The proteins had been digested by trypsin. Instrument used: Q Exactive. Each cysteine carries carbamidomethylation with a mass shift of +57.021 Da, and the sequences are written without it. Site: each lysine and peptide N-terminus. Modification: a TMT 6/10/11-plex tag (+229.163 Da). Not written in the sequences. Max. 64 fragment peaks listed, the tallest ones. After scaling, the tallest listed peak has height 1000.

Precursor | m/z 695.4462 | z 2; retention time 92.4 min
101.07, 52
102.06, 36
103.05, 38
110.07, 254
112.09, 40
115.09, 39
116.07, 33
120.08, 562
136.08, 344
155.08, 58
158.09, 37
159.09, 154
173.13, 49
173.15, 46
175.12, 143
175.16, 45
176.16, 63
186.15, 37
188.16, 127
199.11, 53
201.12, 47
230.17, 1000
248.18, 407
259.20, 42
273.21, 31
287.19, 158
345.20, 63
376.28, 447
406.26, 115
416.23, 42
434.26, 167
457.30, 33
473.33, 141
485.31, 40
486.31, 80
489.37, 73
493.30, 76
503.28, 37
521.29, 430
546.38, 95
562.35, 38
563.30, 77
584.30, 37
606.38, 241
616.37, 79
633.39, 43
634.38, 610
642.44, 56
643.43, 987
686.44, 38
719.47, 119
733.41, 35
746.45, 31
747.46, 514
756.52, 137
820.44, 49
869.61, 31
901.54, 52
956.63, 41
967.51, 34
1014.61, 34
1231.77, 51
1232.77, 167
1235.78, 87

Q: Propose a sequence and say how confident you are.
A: GFSLLPGLK
Assignment confidence: confident, 99%
Other possibilities: none close

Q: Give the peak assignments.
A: imm. F (120.08), PG internal (155.08), SL-CO internal (173.13), SL internal (201.12), cleaved tag (230.17), a1 (259.20), b1 (287.19), y1 (376.28), a2 (406.26), b2 (434.26), a3 (493.30), b3-H2O (503.28), b3 (521.29), y3 (546.38), a4 (606.38), b4-H2O (616.37), b4 (634.38), y4 (643.43), precursor-H2O++ (686.44), a5 (719.47), b5 (747.46), y5 (756.52), y6 (869.61), b7 (901.54), y7 (956.63), b8 (1014.61)

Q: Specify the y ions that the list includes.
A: y1, y3, y4, y5, y6 and y7.

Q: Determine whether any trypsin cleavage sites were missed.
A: None were missed.